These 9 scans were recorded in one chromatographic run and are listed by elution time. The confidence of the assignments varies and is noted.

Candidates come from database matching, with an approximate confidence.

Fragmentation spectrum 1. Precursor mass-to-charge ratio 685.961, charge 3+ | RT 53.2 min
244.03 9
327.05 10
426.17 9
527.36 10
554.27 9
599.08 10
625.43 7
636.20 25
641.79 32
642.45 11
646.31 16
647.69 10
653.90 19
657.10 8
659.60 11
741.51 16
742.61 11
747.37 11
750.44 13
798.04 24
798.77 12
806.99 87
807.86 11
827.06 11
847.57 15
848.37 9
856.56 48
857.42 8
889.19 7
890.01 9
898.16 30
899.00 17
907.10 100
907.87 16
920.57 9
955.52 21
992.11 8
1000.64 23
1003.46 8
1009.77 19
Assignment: DQTVIQNTDGNNNEAWAK + a calcium ion in place of two protons (+37.947 Da) (site open)
Certainty: 40%
Runners-up: something else, 60%
Labelled peaks:
244.03 9 b2+
327.05 10 b3-H2O+
426.17 9 b4-H2O+
527.36 10 n/a
554.27 9 n/a
599.08 10 n/a
625.43 7 y5-NH3+
636.20 25 n/a
641.79 32 b12-H2O++
642.45 11 n/a
646.31 16 n/a
647.69 10 n/a
653.90 19 n/a
657.10 8 n/a
659.60 11 n/a
741.51 16 n/a
742.61 11 n/a
747.37 11 n/a
750.44 13 y13++
798.04 24 n/a
798.77 12 n/a
806.99 87 y14++
807.86 11 n/a
827.06 11 b15++
847.57 15 n/a
848.37 9 n/a
856.56 48 y15++
857.42 8 n/a
889.19 7 n/a
890.01 9 n/a
898.16 30 n/a
899.00 17 n/a
907.10 100 y16++
907.87 16 n/a
920.57 9 n/a
955.52 21 b17++
992.11 8 n/a
1000.64 23 n/a
1003.46 8 n/a
1009.77 19 n/a

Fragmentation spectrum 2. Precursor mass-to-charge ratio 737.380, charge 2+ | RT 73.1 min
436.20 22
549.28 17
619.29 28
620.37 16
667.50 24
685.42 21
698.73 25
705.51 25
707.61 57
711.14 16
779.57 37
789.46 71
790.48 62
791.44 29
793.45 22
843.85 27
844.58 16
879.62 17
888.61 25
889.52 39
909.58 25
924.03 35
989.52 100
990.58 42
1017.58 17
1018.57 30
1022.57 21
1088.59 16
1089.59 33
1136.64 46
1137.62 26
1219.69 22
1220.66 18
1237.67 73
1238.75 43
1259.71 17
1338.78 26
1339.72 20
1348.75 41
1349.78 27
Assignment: SQGLAEVGIELDSR
Certainty: 80%
Runners-up: something else, 20%
Labelled peaks:
436.20 22 n/a
549.28 17 n/a
619.29 28 y5+
620.37 16 n/a
667.50 24 b7-H2O+
685.42 21 b7+
698.73 25 n/a
705.51 25 n/a
707.61 57 n/a
711.14 16 n/a
779.57 37 n/a
789.46 71 y7+
790.48 62 n/a
791.44 29 n/a
793.45 22 n/a
843.85 27 n/a
844.58 16 n/a
879.62 17 n/a
888.61 25 y8+
889.52 39 n/a
909.58 25 n/a
924.03 35 n/a
989.52 100 n/a
990.58 42 n/a
1017.58 17 y9+
1018.57 30 n/a
1022.57 21 n/a
1088.59 16 y10+
1089.59 33 n/a
1136.64 46 n/a
1137.62 26 n/a
1219.69 22 n/a
1220.66 18 n/a
1237.67 73 n/a
1238.75 43 n/a
1259.71 17 n/a
1338.78 26 n/a
1339.72 20 n/a
1348.75 41 n/a
1349.78 27 n/a

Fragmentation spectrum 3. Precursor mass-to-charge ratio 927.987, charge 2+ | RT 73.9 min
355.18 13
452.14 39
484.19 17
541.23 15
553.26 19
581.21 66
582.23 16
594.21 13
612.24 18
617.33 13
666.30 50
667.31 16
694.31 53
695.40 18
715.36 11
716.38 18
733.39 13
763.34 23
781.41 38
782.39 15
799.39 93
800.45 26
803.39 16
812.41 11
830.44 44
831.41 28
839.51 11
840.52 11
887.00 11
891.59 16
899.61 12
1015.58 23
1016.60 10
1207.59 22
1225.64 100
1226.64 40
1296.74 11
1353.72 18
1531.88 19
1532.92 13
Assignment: ASIETGAPILVHTQLGTM(ox)
Certainty: 90%
Labelled peaks:
355.18 13 n/a
452.14 39 n/a
484.19 17 b5-H2O+
541.23 15 b6-H2O+
553.26 19 n/a
581.21 66 n/a
582.23 16 n/a
594.21 13 n/a
612.24 18 b7-H2O+
617.33 13 n/a
666.30 50 y6+
667.31 16 y6+ isotope
694.31 53 n/a
695.40 18 n/a
715.36 11 n/a
716.38 18 n/a
733.39 13 n/a
763.34 23 n/a
781.41 38 n/a
782.39 15 n/a
799.39 93 n/a
800.45 26 n/a
803.39 16 y7+
812.41 11 n/a
830.44 44 n/a
831.41 28 n/a
839.51 11 n/a
840.52 11 n/a
887.00 11 n/a
891.59 16 n/a
899.61 12 n/a
1015.58 23 y9+
1016.60 10 y9+ isotope
1207.59 22 y11-H2O+
1225.64 100 y11+
1226.64 40 y11+ isotope
1296.74 11 y12+
1353.72 18 y13+
1531.88 19 b15+
1532.92 13 b15+ isotope

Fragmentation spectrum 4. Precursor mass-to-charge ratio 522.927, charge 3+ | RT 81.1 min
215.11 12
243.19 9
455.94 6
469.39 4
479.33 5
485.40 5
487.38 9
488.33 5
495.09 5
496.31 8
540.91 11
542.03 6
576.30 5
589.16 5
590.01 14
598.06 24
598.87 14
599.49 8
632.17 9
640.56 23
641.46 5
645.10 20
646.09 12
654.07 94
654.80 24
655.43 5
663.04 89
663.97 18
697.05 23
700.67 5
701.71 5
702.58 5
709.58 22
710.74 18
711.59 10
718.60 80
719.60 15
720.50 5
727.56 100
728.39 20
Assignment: IEEINTNLDNLIK plus a calcium ion in place of two protons (+37.947 Da), site not determined
Certainty: 90%
Labelled peaks:
215.11 12 a2+
243.19 9 n/a
455.94 6 n/a
469.39 4 y4-H2O+
479.33 5 n/a
485.40 5 b4+
487.38 9 y4+
488.33 5 n/a
495.09 5 n/a
496.31 8 n/a
540.91 11 b9++
542.03 6 n/a
576.30 5 n/a
589.16 5 n/a
590.01 14 n/a
598.06 24 b10++
598.87 14 n/a
599.49 8 b5+
632.17 9 n/a
640.56 23 y5+
641.46 5 y5+ isotope
645.10 20 n/a
646.09 12 n/a
654.07 94 b11++ or y11-H2O++
654.80 24 n/a
655.43 5 n/a
663.04 89 y11++
663.97 18 n/a
697.05 23 n/a
700.67 5 n/a
701.71 5 n/a
702.58 5 n/a
709.58 22 n/a
710.74 18 n/a
711.59 10 n/a
718.60 80 y12-H2O++
719.60 15 n/a
720.50 5 n/a
727.56 100 y12++
728.39 20 n/a

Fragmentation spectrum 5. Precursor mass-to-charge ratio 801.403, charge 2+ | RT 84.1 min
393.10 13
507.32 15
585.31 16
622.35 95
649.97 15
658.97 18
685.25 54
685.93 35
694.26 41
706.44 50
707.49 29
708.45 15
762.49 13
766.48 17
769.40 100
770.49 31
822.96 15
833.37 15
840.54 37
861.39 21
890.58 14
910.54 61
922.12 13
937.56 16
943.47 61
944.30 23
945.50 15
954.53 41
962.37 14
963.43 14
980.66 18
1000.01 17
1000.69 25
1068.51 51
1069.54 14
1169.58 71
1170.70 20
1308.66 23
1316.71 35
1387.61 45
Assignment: TIAFTNNAFN(deam)NVFK
Certainty: 80%
Runners-up: TIAFTNNAFNN(deam)VFK, 20%
Labelled peaks, taking the likeliest candidate:
393.10 13 n/a
507.32 15 y4+
585.31 16 y10++
622.35 95 y5+
649.97 15 y11-H2O++
658.97 18 y11++
685.25 54 n/a
685.93 35 n/a
694.26 41 y12++
706.44 50 n/a
707.49 29 n/a
708.45 15 n/a
762.49 13 b7+
766.48 17 n/a
769.40 100 y6+
770.49 31 y6+ isotope
822.96 15 n/a
833.37 15 b8+
840.54 37 y7+
861.39 21 n/a
890.58 14 n/a
910.54 61 n/a
922.12 13 n/a
937.56 16 y8-NH3+
943.47 61 n/a
944.30 23 n/a
945.50 15 n/a
954.53 41 y8+
962.37 14 n/a
963.43 14 n/a
980.66 18 b9+
1000.01 17 n/a
1000.69 25 n/a
1068.51 51 y9+
1069.54 14 y9+ isotope
1169.58 71 y10+
1170.70 20 y10+ isotope
1308.66 23 b12+
1316.71 35 y11+
1387.61 45 y12+

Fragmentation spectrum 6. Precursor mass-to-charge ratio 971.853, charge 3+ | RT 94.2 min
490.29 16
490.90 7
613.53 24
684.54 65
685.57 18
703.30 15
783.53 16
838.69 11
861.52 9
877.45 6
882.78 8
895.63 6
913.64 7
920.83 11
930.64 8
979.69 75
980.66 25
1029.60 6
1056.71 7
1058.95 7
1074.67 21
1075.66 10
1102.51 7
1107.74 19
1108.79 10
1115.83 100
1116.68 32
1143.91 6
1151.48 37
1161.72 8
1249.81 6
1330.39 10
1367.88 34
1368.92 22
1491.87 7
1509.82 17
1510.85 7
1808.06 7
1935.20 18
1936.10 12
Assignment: AIAPTGSISYLSSC(cam)TPSLQPVVAPVEIR
Certainty: 90%
Labelled peaks:
490.29 16 y9++
490.90 7 n/a
613.53 24 y5+
684.54 65 y6+
685.57 18 y6+ isotope
703.30 15 y13++
783.53 16 y7+
838.69 11 b17-H2O++
861.52 9 n/a
877.45 6 y16++
882.78 8 y8+
895.63 6 n/a
913.64 7 n/a
920.83 11 y17++
930.64 8 n/a
979.69 75 y9+
980.66 25 y9+ isotope
1029.60 6 n/a
1056.71 7 b11-H2O+
1058.95 7 y19++
1074.67 21 b11+
1075.66 10 b11+ isotope
1102.51 7 y20++
1107.74 19 y10+
1108.79 10 y10+ isotope
1115.83 100 b22++
1116.68 32 n/a
1143.91 6 n/a
1151.48 37 b23++
1161.72 8 b12+
1249.81 6 n/a
1330.39 10 n/a
1367.88 34 n/a
1368.92 22 n/a
1491.87 7 b15-H2O+
1509.82 17 b15+
1510.85 7 b15+ isotope
1808.06 7 n/a
1935.20 18 b19+ or y18-H2O+
1936.10 12 n/a

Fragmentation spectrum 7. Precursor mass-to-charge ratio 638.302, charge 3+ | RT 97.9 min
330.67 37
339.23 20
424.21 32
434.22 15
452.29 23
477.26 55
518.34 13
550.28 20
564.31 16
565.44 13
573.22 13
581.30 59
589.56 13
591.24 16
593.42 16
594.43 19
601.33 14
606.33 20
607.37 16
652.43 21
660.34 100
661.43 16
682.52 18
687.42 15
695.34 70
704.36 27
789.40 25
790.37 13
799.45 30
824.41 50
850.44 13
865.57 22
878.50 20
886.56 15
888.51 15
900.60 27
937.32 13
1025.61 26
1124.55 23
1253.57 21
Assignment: SSDFITNLFVEPEGSDR
Certainty: 90%
Labelled peaks:
330.67 37 y6++
339.23 20 n/a
424.21 32 n/a
434.22 15 y4+
452.29 23 n/a
477.26 55 n/a
518.34 13 y9++
550.28 20 b5+
564.31 16 n/a
565.44 13 n/a
573.22 13 n/a
581.30 59 n/a
589.56 13 n/a
591.24 16 n/a
593.42 16 n/a
594.43 19 n/a
601.33 14 n/a
606.33 20 n/a
607.37 16 n/a
652.43 21 n/a
660.34 100 y6+
661.43 16 y6+ isotope
682.52 18 y12++
687.42 15 n/a
695.34 70 n/a
704.36 27 n/a
789.40 25 y7+
790.37 13 y7+ isotope
799.45 30 n/a
824.41 50 n/a
850.44 13 n/a
865.57 22 n/a
878.50 20 b8+
886.56 15 n/a
888.51 15 y8+
900.60 27 n/a
937.32 13 n/a
1025.61 26 b9+
1124.55 23 b10+
1253.57 21 b11+

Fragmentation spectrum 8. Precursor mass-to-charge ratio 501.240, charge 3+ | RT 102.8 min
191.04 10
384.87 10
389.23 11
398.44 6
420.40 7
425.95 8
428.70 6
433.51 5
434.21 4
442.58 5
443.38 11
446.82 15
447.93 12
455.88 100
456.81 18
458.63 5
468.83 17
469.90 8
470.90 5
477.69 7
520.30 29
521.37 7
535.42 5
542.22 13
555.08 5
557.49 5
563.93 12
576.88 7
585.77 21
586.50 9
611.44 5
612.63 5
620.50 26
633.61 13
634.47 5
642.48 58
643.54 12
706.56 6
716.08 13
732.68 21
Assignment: AFITDPIADMLTR and a calcium ion in place of two protons (+37.947 Da), position not fixed by the fragments
Certainty: 90%
Labelled peaks:
191.04 10 a2+
384.87 10 n/a
389.23 11 y3+
398.44 6 n/a
420.40 7 n/a
425.95 8 n/a
428.70 6 n/a
433.51 5 n/a
434.21 4 b8++
442.58 5 n/a
443.38 11 n/a
446.82 15 n/a
447.93 12 n/a
455.88 100 n/a
456.81 18 n/a
458.63 5 n/a
468.83 17 n/a
469.90 8 n/a
470.90 5 n/a
477.69 7 n/a
520.30 29 y4+
521.37 7 y4+ isotope
535.42 5 y9++
542.22 13 n/a
555.08 5 n/a
557.49 5 b10++
563.93 12 n/a
576.88 7 n/a
585.77 21 y10++
586.50 9 n/a
611.44 5 n/a
612.63 5 n/a
620.50 26 n/a
633.61 13 n/a
634.47 5 n/a
642.48 58 y11++
643.54 12 n/a
706.56 6 n/a
716.08 13 y12++
732.68 21 n/a

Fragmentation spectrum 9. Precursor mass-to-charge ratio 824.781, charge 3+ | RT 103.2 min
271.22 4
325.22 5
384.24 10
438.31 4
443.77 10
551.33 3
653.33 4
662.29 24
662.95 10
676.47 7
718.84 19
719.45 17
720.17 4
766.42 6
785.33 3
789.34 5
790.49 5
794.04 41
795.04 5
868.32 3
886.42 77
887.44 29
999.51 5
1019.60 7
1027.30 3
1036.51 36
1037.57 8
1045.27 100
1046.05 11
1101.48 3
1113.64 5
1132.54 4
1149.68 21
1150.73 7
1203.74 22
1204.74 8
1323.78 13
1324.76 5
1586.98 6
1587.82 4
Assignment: GNVIPENVNVLPINIPIGTQFSH
Certainty: 90%
Labelled peaks:
271.22 4 b3+
325.22 5 n/a
384.24 10 b4+
438.31 4 n/a
443.77 10 y8++
551.33 3 n/a
653.33 4 y12-H2O++
662.29 24 y12++
662.95 10 n/a
676.47 7 y6+
718.84 19 y13++
719.45 17 n/a
720.17 4 n/a
766.42 6 n/a
785.33 3 n/a
789.34 5 y7+
790.49 5 n/a
794.04 41 b15++
795.04 5 n/a
868.32 3 n/a
886.42 77 y8+
887.44 29 y8+ isotope
999.51 5 y9+
1019.60 7 b10-NH3+
1027.30 3 n/a
1036.51 36 b10+
1037.57 8 b10+ isotope
1045.27 100 y19++
1046.05 11 n/a
1101.48 3 n/a
1113.64 5 y10+
1132.54 4 n/a
1149.68 21 b11+
1150.73 7 b11+ isotope
1203.74 22 n/a
1204.74 8 n/a
1323.78 13 y12+
1324.76 5 y12+ isotope
1586.98 6 b15+
1587.82 4 b15+ isotope

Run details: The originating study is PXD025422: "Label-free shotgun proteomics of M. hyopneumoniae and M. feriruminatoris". Organisms in this study: Mesomycoplasma hyopneumoniae 232 and Mycoplasma feriruminatoris. Whole-proteome label-free shotgun comparison of a slow-growing mycoplasma (M. hyopneumoniae) and a fast-growing one (M. feriruminatoris) to study proteome features linked to growth rate. Cells of each species were grown in their own medium, lysed with urea or SDS buffer, with two biological replicates per condition and species. The sample: strain: 232; material: cells; medium: Hayflick medium without glucose with 0.5% sodium pyruvate; time: 48 h growth. Protein cleavage by trypsin. Setup: LTQ Orbitrap Velos, CID. Fragment m/z values are accurate only to about 0.5.